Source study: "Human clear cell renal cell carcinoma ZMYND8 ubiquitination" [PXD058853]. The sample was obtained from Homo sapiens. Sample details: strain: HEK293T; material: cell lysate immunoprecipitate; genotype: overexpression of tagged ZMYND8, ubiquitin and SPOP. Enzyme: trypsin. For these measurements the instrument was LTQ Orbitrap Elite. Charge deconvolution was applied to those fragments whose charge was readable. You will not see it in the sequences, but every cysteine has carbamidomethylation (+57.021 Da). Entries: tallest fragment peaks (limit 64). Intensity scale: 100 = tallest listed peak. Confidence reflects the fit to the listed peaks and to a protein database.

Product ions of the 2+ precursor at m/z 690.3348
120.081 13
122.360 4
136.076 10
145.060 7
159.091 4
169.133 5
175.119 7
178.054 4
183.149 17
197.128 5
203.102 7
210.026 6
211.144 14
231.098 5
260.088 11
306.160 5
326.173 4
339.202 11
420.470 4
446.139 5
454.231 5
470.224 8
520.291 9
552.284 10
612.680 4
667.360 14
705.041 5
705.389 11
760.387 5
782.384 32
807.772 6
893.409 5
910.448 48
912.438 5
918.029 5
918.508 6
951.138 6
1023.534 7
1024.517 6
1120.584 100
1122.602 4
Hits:
1. SGDPLQDFTLMR, 99%
Formula: C59H94N16O20S | Protein match: CCAAT/enhancer-binding protein zeta (CEBPZ, Q03701) | Location: 743-754 | Species: Homo sapiens | Specificity: one end was not made by the enzyme | Order not fixed by the main ion series: S1-G2, T9-L10
Ions assigned: immonium F = 120.081 | b(2)+ = 145.060 | y(1)+ = 175.119 | int. PL-CO = 183.149 | int. PL = 211.144 | b(3)+ = 260.088 | y(2)+ = 306.160 | int. DPL = 326.173 | int. PLQ = 339.202 | int. DPLQ = 454.231 | b(5)+ = 470.224 | y(4)+ = 520.291 | y(9)-NH3++ = 552.284 | y(5)+ = 667.360 | y(6)+ = 782.384 | y(7)+ = 910.448 | y(8)+ = 1023.534 | y(9)+ = 1120.584